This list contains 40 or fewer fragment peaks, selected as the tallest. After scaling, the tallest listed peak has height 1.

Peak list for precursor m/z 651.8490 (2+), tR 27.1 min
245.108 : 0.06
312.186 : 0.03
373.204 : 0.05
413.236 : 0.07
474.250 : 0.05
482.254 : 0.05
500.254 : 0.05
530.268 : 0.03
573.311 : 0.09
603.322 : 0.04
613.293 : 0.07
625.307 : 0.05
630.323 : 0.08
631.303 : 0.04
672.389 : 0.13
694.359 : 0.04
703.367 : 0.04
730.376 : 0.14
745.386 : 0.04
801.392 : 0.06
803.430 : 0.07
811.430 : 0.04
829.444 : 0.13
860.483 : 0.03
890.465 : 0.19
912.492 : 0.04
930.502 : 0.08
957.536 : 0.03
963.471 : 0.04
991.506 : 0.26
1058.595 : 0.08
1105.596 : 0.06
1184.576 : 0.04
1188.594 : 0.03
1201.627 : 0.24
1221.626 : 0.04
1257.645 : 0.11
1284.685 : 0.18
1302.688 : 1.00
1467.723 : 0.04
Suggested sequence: TPLTSMVVTKPE (prob. 0.99)
Modified residues: none; Elemental formula: C57H99N13O19S; Calculated monoisotopic mass: 1301.6901 Da; Matched intensity: 76%; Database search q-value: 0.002; Protein: Inter-alpha-trypsin inhibitor heavy chain H3 (ITIH3, Q06033); Residues: 596-607; Organism: Homo sapiens; Neutral mass: 1301.683 Da; Order taken from the database: P2-L3, P11-E12
Labelled peaks:
245.11,y2+
373.20,y3+
474.25,y4+
573.31,y5+
672.39,y6+
803.43,y7+
890.47,y8+
991.51,y9+
1201.63,y11+
312.19,b3+
413.24,b4+
500.25,b5+
631.30,b6+
730.38,b7+
829.44,b8+
930.50,b9+
1058.60,b10+
1184.58,y11-NH3+
482.25,b5-H2O+
613.29,b6-H2O+
811.43,b8-H2O+
912.49,b9-H2O+
1302.69,precursor+
530.27,int. PLTSM

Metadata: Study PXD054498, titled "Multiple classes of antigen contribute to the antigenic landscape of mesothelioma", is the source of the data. Sample species: Homo sapiens. Experimental condition: material: pleural effusion cells; clinical group: epithelioid malignant pleural mesothelioma; extract: HLA class I peptides (W6/32 immunoprecipitation). Was there a digestion step? No, the peptides were measured without protease treatment. The peptides were measured on Bruker Daltonics timsTOF series.